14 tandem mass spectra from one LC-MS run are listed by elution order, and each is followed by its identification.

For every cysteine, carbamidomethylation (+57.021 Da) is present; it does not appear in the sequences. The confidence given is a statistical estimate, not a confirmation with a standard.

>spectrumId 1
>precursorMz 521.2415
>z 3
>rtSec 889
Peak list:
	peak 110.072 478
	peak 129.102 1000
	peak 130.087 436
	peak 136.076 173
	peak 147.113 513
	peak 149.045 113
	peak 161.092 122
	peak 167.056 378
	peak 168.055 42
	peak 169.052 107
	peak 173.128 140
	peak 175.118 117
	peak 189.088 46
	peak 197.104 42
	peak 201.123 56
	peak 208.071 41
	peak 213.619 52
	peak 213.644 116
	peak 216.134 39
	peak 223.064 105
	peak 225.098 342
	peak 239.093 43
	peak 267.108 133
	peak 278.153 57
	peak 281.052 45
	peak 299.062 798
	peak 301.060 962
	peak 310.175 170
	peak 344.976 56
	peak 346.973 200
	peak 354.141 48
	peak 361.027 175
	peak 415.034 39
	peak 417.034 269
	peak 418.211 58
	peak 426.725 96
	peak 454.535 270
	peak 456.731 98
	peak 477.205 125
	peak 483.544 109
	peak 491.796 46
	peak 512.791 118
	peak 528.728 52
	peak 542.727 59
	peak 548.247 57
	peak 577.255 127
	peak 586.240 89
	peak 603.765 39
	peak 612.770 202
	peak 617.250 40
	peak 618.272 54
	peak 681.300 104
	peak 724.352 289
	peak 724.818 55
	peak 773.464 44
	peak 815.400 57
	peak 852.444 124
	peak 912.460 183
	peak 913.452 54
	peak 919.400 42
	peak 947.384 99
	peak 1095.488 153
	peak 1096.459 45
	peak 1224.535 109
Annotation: 110.072: immonium H; 129.102: y1-H2O; 130.087: y1-NH3; 147.113: y1; 173.128: a2; 201.123: b2; 225.098: y4-NH3(2+); 278.153: y2; 354.141: internal SHE; 454.535: y11(3+); 483.544: y12(3+); 548.247: y9(2+); 603.765: y10-H2O(2+); 612.770: y10(2+); 681.300: y11(2+); 724.818: y12(2+); 1095.488: y9; 1224.535: y10
Peptide candidates: {"ISHETNEREGMMK": 0.99}
Modifications: none | Bonds covered: 6 of 12 | From protein: Formin-binding protein 1-like (DPMN_154553, A0A9D4FR11) | Measured neutral mass: 1560.703 Da | Residues the ladder does not order: T5-M11

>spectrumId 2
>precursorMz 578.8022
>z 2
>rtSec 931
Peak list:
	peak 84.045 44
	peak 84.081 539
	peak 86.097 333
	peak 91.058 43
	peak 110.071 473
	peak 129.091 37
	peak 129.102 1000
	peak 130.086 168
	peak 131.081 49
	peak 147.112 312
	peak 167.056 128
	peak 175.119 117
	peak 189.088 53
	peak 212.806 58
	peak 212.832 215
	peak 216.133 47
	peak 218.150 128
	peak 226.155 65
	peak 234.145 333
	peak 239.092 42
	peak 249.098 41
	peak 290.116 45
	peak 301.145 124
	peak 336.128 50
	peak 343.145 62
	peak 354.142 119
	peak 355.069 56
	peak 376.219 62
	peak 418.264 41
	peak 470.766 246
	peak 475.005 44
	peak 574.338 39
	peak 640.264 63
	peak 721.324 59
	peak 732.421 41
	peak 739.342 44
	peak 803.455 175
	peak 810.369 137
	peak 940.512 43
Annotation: 84.045: immonium E-H2O; 84.081: immonium K-NH3; 86.097: immonium L/I; 110.071: immonium H; 129.102: y1-H2O; 130.086: y1-NH3; 147.112: y1; 189.088: a2; 216.133: y2-H2O; 234.145: y2; 336.128: b3-H2O; 354.142: b3; 418.264: y4; 470.766: y9(2+); 640.264: b6; 721.324: b7-H2O; 732.421: y7; 739.342: b7; 803.455: y8; 810.369: b8; 940.512: y9
Peptide candidates: {"SEHAQSVAISK": 0.99}
Modifications: none | Bonds covered: 8 of 10 | From protein: MCM3-like winged helix domain-containing protein (DPMN_068946, A0A9D3YYI4) | Measured neutral mass: 1155.590 Da | Residues the ladder does not order: S1-E2, Q5-S6

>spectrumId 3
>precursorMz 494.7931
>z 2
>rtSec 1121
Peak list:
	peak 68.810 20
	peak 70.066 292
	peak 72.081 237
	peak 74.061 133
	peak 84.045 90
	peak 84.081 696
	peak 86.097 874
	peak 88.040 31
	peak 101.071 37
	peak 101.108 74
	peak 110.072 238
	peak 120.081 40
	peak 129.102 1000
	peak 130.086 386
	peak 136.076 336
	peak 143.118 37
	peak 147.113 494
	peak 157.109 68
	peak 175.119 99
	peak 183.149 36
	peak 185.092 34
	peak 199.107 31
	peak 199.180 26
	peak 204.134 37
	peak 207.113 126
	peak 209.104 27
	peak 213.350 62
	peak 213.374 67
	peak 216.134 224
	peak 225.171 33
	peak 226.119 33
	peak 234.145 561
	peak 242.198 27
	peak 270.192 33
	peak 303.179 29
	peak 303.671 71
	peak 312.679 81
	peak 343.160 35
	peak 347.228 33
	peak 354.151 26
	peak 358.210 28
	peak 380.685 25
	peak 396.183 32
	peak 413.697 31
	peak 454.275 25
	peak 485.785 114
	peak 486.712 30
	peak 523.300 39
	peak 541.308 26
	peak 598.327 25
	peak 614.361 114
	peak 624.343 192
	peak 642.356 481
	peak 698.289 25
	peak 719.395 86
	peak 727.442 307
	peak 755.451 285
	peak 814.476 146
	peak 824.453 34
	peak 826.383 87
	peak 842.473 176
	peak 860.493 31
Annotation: 70.066: immonium P; 74.061: immonium T; 84.081: immonium K-NH3; 86.097: immonium L/I; 101.108: immonium K; 129.102: y1-H2O; 130.086: y1-NH3; 147.113: y1; 185.092: internal PS; 216.134: y2-H2O; 234.145: y2; 242.198: a2; 270.192: b2; 312.679: b6-H2O(2+); 347.228: y3; 454.275: b4; 485.785: p-H2O(2+); 523.300: b5-H2O; 541.308: b5; 614.361: a6; 624.343: b6-H2O; 642.356: b6; 719.395: y7; 814.476: a8; 842.473: b8
Peptide candidates: {"RIPSSTLSK": 0.99}
Modifications: none | Bonds covered: 6 of 8 | From protein: Vacuolar proton pump subunit B (DPMN_165853, A0A9D4EXM6) | Measured neutral mass: 987.572 Da | Residues the ladder does not order: R1-I2, P3-S4

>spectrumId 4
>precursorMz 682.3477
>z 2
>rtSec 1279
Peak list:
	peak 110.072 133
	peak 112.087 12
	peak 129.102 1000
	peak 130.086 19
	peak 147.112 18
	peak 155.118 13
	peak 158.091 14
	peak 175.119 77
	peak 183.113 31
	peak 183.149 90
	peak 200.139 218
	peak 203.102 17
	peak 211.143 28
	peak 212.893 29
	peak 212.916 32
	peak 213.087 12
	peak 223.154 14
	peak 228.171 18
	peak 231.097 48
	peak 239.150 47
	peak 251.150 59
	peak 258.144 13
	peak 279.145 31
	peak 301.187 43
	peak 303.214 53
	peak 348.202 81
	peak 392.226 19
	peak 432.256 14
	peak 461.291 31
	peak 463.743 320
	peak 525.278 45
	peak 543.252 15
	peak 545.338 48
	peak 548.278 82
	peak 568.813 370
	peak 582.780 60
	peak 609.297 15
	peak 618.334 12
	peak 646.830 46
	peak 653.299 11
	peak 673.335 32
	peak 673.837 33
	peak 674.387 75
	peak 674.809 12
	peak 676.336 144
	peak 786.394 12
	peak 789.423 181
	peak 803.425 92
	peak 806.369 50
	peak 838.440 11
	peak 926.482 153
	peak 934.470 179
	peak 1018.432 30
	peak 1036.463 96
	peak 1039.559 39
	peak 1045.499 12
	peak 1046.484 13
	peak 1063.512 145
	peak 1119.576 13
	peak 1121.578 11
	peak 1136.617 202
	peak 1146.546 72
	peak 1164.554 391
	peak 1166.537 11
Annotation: 112.087: immonium R-NH3; 129.102: y1-H2O; 130.086: y1-NH3; 147.112: y1; 183.113: b2-NH3; 200.139: b2; 301.187: b3; 303.214: y2; 432.256: y3; 543.252: b5-H2O; 545.338: y4; 582.780: y9(2+); 609.297: b10(2+); 646.830: y10(2+); 673.335: p-H2O(2+); 673.837: p-NH3(2+); 674.387: y5; 786.394: y6-NH3; 803.425: y6; 934.470: y7; 1045.499: y8-H2O; 1046.484: y8-NH3; 1063.512: y8; 1146.546: y9-H2O; 1164.554: y9
Peptide candidates: {"AKTEMEELERK": 0.99}
Modifications: none | Bonds covered: 10 of 10 | From protein: Myosin motor domain-containing protein (DPMN_026642, A0A9D4RDQ0) | Measured neutral mass: 1362.681 Da | Residues the ladder does not order: none

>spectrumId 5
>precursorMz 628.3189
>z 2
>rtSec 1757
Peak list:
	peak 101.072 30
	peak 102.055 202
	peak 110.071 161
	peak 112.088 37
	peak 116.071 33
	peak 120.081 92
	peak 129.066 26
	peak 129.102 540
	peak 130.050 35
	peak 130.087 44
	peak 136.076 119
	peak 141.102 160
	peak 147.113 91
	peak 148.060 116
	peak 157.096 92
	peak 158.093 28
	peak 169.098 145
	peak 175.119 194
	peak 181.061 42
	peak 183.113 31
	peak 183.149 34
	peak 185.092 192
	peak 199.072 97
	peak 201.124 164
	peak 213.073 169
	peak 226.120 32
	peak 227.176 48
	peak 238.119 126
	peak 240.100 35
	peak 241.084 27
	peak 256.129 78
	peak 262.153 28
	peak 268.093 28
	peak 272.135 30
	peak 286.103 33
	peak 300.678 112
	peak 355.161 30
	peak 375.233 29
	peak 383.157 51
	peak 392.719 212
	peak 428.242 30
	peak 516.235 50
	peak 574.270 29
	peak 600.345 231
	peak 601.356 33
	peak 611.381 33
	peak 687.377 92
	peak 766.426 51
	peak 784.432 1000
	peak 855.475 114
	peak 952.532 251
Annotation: 101.072: immonium Q; 102.055: a1; 112.088: immonium R-NH3; 141.102: internal PA-CO; 157.096: internal SP-CO; 158.093: y1-NH3; 169.098: internal PA; 175.119: y1; 183.113: internal IS-H2O; 185.092: internal SP; 199.072: b2-H2O; 201.124: internal IS; 226.120: internal PQ; 238.119: internal SPA-H2O; 256.129: internal SPA; 262.153: y2; 286.103: b3-H2O; 375.233: y3; 383.157: b4-H2O; 392.719: y7(2+); 428.242: y8(2+); 600.345: y5; 687.377: y6; 766.426: y7-H2O; 784.432: y7; 855.475: y8; 952.532: y9
Peptide candidates: {"ESSPAPSPQISR": 0.99}
Modifications: none | Bonds covered: 8 of 11 | From protein: Connector enhancer of kinase suppressor of ras 2 (DPMN_046561, A0A9D4I2B7) | Measured neutral mass: 1254.623 Da | Residues the ladder does not order: E1-S3, P8-Q9

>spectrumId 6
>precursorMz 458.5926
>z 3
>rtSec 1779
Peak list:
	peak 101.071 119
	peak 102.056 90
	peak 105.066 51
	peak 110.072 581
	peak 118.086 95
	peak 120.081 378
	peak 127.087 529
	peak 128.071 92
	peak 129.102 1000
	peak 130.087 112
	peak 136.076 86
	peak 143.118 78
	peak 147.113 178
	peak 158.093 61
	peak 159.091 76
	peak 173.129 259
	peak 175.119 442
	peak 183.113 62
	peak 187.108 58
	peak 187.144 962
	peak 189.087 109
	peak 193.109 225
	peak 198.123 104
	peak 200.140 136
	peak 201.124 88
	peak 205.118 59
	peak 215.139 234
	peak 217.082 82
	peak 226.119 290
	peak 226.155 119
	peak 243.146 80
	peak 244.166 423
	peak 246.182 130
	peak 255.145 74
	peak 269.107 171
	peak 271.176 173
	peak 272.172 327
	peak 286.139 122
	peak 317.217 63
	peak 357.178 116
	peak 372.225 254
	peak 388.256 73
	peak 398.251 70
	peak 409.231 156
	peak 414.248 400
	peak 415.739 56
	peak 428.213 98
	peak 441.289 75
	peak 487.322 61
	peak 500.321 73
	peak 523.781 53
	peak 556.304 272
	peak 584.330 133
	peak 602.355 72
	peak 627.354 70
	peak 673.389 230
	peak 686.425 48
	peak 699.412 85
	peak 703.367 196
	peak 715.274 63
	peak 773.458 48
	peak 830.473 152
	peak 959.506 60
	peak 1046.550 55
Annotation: 101.071: immonium Q; 102.056: immonium E; 129.102: y1-H2O; 130.087: y1-NH3; 147.113: y1; 187.144: a2; 215.139: b2; 372.225: y3; 415.739: y8(2+); 500.321: y4; 523.781: y10(2+); 686.425: y6; 773.458: y7; 830.473: y8; 959.506: y9; 1046.550: y10
Peptide candidates: {"TLLSEGSSVKPQK": 0.95}
Modifications: none | Bonds covered: 9 of 12 | From protein: Protein kinase domain-containing protein (DPMN_063150, A0A9D4CB32) | Measured neutral mass: 1372.756 Da | Residues the ladder does not order: T1-L2, S8-V9, P11-Q12

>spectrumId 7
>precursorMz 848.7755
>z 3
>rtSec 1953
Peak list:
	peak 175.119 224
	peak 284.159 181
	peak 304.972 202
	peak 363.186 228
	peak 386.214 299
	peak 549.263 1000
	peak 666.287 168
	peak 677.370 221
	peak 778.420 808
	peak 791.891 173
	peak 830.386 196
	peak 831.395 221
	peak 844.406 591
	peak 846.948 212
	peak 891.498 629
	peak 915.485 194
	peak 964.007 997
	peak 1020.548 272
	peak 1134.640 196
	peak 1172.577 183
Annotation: 175.119: y1; 284.159: b3-H2O; 386.214: y3; 666.287: internal PHSQTD; 677.370: y5; 778.420: y6; 846.948: y14(2+); 891.498: y7; 915.485: y15(2+); 964.007: y16(2+); 1020.548: y8; 1172.577: y20(2+)
Peptide candidates: {"LSTSQTPHSQTDKLELTKYPNR": 0.90}
Modifications: none | Bonds covered: 10 of 21 | From protein: carnitine O-palmitoyltransferase (DPMN_049566, A0A9D4CFY1) | Measured neutral mass: 2543.305 Da | Residues the ladder does not order: L1-S2, T3-T6, S9-L14, K18-Y19, P20-N21

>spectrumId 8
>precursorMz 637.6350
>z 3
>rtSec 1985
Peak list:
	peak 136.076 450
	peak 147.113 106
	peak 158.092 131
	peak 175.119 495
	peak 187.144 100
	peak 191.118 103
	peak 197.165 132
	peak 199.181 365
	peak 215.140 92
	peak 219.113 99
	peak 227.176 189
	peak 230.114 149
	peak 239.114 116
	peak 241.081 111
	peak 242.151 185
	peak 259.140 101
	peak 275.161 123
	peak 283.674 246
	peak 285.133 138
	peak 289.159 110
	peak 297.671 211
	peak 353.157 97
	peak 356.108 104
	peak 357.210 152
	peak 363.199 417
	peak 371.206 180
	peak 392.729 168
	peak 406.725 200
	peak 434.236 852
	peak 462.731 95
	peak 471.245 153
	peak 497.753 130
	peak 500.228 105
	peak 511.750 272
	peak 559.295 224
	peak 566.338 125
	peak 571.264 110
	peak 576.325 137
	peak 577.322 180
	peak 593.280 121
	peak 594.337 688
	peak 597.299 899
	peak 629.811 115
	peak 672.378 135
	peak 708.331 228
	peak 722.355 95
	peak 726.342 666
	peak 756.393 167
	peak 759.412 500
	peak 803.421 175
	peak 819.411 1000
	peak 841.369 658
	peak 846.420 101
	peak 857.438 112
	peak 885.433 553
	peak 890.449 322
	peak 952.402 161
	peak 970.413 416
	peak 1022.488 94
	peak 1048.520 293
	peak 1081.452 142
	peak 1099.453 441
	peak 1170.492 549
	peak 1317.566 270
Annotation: 136.076: immonium Y; 158.092: y1-NH3; 175.119: y1; 191.118: internal FA-CO; 219.113: internal FA; 239.114: internal TH; 259.140: y2-NH3; 285.133: internal HF; 289.159: b5-NH3(2+); 297.671: b5(2+); 353.157: internal NTH; 363.199: y3; 371.206: b6(2+); 406.725: b7(2+); 434.236: y4; 462.731: b8-NH3(2+); 471.245: b8(2+); 500.228: internal NTHF; 566.338: a5; 576.325: b5-H2O; 593.280: b10(2+); 594.337: b5; 597.299: y5; 708.331: y6-H2O; 726.342: y6; 841.369: y7; 952.402: y8-H2O; 970.413: y8; 1081.452: y9-H2O; 1099.453: y9; 1170.492: y10; 1317.566: y11
Peptide candidates: {"KLNTHFAEEDEYASTR": 0.99}
Modifications: none | Bonds covered: 10 of 15 | From protein: Tyrosine-protein kinase (DPMN_064940, A0A9D4CD60) | Measured neutral mass: 1909.883 Da | Residues the ladder does not order: K1-H5, S14-T15

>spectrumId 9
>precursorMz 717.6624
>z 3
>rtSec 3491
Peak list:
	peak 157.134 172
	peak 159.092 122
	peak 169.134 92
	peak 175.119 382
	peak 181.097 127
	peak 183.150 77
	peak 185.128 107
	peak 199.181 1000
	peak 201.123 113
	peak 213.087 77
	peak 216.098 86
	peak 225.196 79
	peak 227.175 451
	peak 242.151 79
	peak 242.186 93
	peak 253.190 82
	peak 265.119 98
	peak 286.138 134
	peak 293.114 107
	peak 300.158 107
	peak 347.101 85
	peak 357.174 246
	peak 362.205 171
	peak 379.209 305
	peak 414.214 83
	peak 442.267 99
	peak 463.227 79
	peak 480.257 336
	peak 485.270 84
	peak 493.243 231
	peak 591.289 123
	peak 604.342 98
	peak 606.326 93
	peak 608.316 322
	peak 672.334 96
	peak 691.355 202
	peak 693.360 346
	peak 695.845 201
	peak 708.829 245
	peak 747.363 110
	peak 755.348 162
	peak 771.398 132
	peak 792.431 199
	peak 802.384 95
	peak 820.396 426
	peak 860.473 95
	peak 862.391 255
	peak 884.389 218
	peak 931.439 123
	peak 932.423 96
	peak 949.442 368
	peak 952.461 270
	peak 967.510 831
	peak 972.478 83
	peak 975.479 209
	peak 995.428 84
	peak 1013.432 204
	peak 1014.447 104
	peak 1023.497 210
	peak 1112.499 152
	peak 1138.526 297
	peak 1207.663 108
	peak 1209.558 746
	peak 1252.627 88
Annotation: 175.119: y1; 242.186: b2; 379.209: y3; 463.227: y4-NH3; 480.257: y4; 485.270: b4; 591.289: y5-NH3; 608.316: y5; 691.355: y6-CH4SO; 747.363: b6; 755.348: y6; 820.396: y7-CH4SO; 862.391: b7; 884.389: y7; 975.479: b8; 995.428: y8-H2O; 1013.432: y8; 1112.499: y9-CH4SO; 1138.526: b9
Peptide candidates: {"IKQDFDDLYEEM[Oxidation]QTGFR": 0.99}
Modifications: oxidation on M12 | Bonds covered: 12 of 16 | From protein: H(+)-transporting two-sector ATPase (DPMN_076051, A0A9D3YIE1) | Measured neutral mass: 2149.965 Da | Residues the ladder does not order: I1-K2, Q3-D4, F5-D6, G15-F16

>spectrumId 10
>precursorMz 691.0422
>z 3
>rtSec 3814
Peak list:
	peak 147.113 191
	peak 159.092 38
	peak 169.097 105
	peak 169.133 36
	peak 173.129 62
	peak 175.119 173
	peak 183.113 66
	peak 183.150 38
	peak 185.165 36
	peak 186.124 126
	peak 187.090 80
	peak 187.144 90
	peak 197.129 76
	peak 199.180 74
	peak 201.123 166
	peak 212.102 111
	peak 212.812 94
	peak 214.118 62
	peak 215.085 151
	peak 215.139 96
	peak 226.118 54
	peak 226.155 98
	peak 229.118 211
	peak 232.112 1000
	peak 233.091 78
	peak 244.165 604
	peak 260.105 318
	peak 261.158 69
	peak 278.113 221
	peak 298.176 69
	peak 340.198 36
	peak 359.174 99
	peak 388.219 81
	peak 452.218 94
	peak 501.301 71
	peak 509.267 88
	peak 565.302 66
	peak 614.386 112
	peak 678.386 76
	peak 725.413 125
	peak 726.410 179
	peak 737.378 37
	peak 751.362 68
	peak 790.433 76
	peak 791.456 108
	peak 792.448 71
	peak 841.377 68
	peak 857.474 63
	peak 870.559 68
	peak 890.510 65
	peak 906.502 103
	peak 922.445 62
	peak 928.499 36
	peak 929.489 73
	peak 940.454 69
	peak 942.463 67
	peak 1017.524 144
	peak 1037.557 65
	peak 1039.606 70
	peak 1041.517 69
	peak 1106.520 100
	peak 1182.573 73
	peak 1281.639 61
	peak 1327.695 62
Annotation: 147.113: y1; 226.155: y2-H2O; 232.112: a2; 244.165: y2; 260.105: b2; 359.174: b3; 792.448: y15(2+); 870.559: y8; 906.502: y17(2+)
Peptide candidates: {"CVVEADQGDKVVVTITLPK": 0.90}
Modifications: only the fixed ones | Bonds covered: 6 of 18 | From protein: Transglutaminase-like domain-containing protein (DPMN_165243, A0A9D4EVQ6) | Measured neutral mass: 2070.105 Da | Residues the ladder does not order: C1-V2, A5-V11, V12-L17

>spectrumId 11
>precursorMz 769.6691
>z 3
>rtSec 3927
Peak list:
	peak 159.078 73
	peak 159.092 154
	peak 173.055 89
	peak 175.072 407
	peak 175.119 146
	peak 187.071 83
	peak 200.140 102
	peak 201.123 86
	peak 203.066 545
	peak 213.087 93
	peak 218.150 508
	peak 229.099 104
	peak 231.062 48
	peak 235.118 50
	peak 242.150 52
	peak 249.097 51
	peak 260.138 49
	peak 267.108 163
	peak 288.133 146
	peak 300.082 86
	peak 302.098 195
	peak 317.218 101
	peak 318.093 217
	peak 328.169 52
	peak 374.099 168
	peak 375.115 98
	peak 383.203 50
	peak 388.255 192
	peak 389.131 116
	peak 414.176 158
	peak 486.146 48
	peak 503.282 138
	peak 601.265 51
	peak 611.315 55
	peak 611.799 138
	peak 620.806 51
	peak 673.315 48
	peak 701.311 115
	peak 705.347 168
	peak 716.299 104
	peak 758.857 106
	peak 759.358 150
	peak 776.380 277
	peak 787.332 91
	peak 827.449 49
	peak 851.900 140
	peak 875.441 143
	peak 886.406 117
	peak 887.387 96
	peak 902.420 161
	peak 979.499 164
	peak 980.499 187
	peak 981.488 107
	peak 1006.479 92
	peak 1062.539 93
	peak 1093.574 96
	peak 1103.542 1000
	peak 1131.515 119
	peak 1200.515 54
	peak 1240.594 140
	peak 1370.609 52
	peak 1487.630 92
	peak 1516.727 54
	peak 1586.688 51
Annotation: 159.078: internal AS; 159.092: immonium W; 173.055: internal DG; 175.072: a2; 187.071: internal GE; 200.140: y2-H2O; 201.123: y2-NH3; 203.066: b2; 218.150: y2; 229.099: internal PM; 231.062: internal DD; 235.118: internal HP; 242.150: internal AVA; 249.097: internal EH-H2O; 260.138: internal TW-CO; 267.108: internal EH; 288.133: internal TW; 300.082: b3-H2O; 302.098: internal DGE; 317.218: y3; 318.093: b3; 328.169: internal PMV; 375.115: b4; 388.255: y4; 389.131: internal ASDD; 414.176: internal FEH; 486.146: b5-H2O; 503.282: y5; 601.265: internal PMVASD; 611.799: y12-H2O(2+); 620.806: y12(2+); 705.347: y7; 758.857: y14(2+); 759.358: y8-NH3; 776.380: y8; 851.900: y15(2+); 875.441: y9; 902.420: y16(2+); 1006.479: y10; 1103.542: y11; 1240.594: y12
Peptide candidates: {"SDDGETWFEHPMVASDDAVAK": 0.99}
Modifications: none | Bonds covered: 16 of 20 | From protein: Ankyrin (DPMN_032705, A0A9D4RI74) | Measured neutral mass: 2305.985 Da | Residues the ladder does not order: S1-D2, F8-E9, S15-D16, A20-K21

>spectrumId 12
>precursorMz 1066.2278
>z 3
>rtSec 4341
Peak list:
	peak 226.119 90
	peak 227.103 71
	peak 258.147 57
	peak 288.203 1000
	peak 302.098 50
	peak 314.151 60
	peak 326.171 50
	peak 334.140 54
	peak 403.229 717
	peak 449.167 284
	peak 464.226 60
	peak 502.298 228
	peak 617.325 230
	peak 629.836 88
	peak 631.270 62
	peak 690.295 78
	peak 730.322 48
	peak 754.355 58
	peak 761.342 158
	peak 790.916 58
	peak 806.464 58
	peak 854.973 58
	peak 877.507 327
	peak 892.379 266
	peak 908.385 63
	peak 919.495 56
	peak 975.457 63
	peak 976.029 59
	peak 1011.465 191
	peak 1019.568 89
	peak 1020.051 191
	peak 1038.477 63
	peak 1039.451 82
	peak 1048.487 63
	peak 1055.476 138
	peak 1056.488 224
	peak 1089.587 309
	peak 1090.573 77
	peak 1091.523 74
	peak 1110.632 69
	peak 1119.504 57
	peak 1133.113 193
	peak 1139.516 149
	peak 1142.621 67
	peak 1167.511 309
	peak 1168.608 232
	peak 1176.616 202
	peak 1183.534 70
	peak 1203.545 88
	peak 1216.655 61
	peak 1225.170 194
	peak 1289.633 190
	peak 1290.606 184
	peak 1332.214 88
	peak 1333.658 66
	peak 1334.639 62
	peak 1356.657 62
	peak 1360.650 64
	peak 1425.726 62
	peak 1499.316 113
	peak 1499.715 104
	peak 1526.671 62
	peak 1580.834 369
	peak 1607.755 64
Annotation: 288.203: y2; 302.098: internal GED; 334.140: internal FGE; 449.167: internal FGED; 631.270: b6-H2O; 790.916: y15(2+); 806.464: y7; 854.973: y16(2+); 877.507: y8; 919.495: y17(2+); 976.029: y18(2+); 1089.587: y10; 1133.113: y21(2+); 1168.608: y22(2+); 1176.616: y11; 1216.655: y23-NH3(2+); 1225.170: y23(2+); 1332.214: y25(2+); 1580.834: y15
Peptide candidates: {"SIFGEDVLANLSIEKPGHLSPDAPVQGHIR": 0.90}
Modifications: none | Bonds covered: 13 of 29 | From protein: Coatomer subunit beta (DPMN_050297, A0A9D4HM55) | Measured neutral mass: 3195.662 Da | Residues the ladder does not order: S1-E5, D6-V7, N10-S12, P16-L19, P21-D22, P24-H28, I29-R30

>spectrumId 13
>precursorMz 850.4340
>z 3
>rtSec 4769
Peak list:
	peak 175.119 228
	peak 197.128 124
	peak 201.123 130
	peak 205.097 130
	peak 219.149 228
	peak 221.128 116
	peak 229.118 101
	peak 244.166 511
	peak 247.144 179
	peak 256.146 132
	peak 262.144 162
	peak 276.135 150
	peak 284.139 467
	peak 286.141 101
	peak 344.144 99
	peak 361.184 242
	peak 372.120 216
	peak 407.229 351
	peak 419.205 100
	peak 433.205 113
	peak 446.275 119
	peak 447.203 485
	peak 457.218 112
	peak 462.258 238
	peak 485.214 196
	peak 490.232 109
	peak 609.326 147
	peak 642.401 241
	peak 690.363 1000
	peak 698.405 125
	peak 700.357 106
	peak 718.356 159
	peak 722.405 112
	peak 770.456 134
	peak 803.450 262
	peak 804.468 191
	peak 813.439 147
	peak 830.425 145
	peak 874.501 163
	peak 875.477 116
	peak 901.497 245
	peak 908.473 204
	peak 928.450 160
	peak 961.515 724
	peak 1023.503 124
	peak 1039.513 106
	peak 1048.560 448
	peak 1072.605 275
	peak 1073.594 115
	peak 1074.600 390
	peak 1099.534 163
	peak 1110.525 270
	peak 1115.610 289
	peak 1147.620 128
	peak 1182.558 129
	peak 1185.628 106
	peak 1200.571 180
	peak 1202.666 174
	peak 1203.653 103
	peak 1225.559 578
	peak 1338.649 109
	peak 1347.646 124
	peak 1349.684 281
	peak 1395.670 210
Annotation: 244.166: y2; 344.144: internal DVE; 407.229: y3; 447.203: internal PWY; 690.363: y5; 698.405: b6; 803.450: y6; 813.439: b7; 928.450: b8; 961.515: y8; 1074.600: y9; 1099.534: b10; 1182.558: b11-H2O; 1185.628: y10-NH3; 1200.571: b11; 1202.666: y10; 1347.646: b12
Peptide candidates: {"LKDVELDDGNTFQISALPWYPK": 0.99}
Modifications: none | Bonds covered: 12 of 21 | From protein: SAM-dependent MTase RsmB/NOP-type domain-containing protein (DPMN_169396, A0A9D4IC68) | Measured neutral mass: 2548.280 Da | Residues the ladder does not order: L1-L6, G9-N10, S15-A16, P18-W19, P21-K22

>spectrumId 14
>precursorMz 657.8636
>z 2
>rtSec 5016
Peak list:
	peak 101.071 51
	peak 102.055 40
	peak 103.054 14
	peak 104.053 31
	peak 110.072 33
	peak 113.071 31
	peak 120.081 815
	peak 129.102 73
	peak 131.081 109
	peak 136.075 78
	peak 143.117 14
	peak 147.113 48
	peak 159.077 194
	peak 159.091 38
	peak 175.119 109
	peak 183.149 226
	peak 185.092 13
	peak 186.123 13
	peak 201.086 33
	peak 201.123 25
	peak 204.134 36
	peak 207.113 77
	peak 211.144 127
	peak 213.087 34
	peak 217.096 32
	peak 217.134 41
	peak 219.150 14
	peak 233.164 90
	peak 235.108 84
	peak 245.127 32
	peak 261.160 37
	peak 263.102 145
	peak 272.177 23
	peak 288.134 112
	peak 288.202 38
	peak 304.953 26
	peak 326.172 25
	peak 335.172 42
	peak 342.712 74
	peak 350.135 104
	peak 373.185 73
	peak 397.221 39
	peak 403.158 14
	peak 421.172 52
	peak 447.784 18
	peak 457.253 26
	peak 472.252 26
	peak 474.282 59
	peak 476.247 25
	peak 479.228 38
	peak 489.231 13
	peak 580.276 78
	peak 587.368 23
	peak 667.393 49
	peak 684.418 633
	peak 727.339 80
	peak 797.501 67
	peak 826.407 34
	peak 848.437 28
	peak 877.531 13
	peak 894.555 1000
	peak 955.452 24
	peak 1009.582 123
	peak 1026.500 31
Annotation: 120.081: immonium F; 131.081: a2; 159.077: b2; 159.091: immonium W; 175.119: y1; 183.149: internal PL-CO; 185.092: internal DP-CO; 207.113: internal SF-CO; 211.144: internal PL; 213.087: internal DP; 217.096: internal SF-H2O; 235.108: internal SF; 263.102: internal FD; 288.134: b3-H2O; 288.202: y2; 326.172: internal DPL; 342.712: y5(2+); 350.135: internal SFD; 397.221: internal PLW; 403.158: b4-H2O; 421.172: b4; 447.784: y7(2+); 457.253: y3-NH3; 474.282: y3; 587.368: y4; 667.393: y5-NH3; 684.418: y5; 797.501: y6; 877.531: y7-NH3; 894.555: y7; 1009.582: y8
Peptide candidates: {"ASFDPLPLWLR": 0.99}
Modifications: none | Bonds covered: 9 of 10 | Measured neutral mass: 1313.713 Da | Residues the ladder does not order: A1-S2
Likely co-fragmented peptide: FLSQPFQVAEVFTGSMGK/3 at m/z 658.33, with 147.113: y1; 204.134: y2; 261.160: b2; 335.172: y3; 476.247: b4; 479.228: y5; 580.276: y6; 727.339: y7; 826.407: y8; 955.452: y9

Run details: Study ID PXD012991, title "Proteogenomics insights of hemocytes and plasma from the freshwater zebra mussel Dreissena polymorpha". Source organism: Dreissena polymorpha. Cleavage enzyme: trypsin. Which instrument? Q Exactive.